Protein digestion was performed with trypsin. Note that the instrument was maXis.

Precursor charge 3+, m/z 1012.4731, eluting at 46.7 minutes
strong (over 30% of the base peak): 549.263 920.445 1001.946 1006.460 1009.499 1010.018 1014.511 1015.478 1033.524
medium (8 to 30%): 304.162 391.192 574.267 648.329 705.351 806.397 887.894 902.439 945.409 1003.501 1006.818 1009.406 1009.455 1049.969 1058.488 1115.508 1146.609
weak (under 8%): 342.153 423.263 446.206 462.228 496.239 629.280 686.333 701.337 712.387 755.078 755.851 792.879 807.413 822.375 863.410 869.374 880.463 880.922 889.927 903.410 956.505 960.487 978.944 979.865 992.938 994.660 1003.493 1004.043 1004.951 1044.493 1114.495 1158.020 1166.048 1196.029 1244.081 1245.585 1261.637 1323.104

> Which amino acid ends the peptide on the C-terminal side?
Arginine, symbol R.

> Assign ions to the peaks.
304.16 -> y2 | 391.19 -> y3 | 446.21 -> b4 | 462.23 -> y4 | 549.26 -> y5 | 574.27 -> b5 | 629.28 -> b12^2+ | 648.33 -> y6 | 705.35 -> y7 | 755.85 -> b15-H2O^2+ | 806.40 -> y8 | 822.38 -> b16^2+ | 880.92 -> y17-H2O^2+ | 887.89 -> b17^2+ | 889.93 -> y17^2+ | 902.44 -> y9-H2O | 903.41 -> y9-NH3 | 920.45 -> y9 | 945.41 -> b18^2+ | 992.94 -> b19-H2O^2+ | 1001.95 -> b19^2+ | 1006.46 -> precursor-H2O^3+ | 1033.52 -> y10 | 1044.49 -> y20^2+ | 1049.97 -> b20-NH3^2+ | 1058.49 -> b20^2+ | 1115.51 -> b21^2+ | 1146.61 -> y11 | 1166.05 -> b22^2+ | 1244.08 -> b24^2+ | 1261.64 -> y12 | 1323.10 -> b26^2+

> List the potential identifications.
1) VAM(ox)QQSATDHATGTIDMDLINTGVSASER (prob. 0.99)

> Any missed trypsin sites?
None.

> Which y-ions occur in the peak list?
y2, y3, y4, y5, y6, y7, y8, y9, y10, y11, y12, y17 and y20.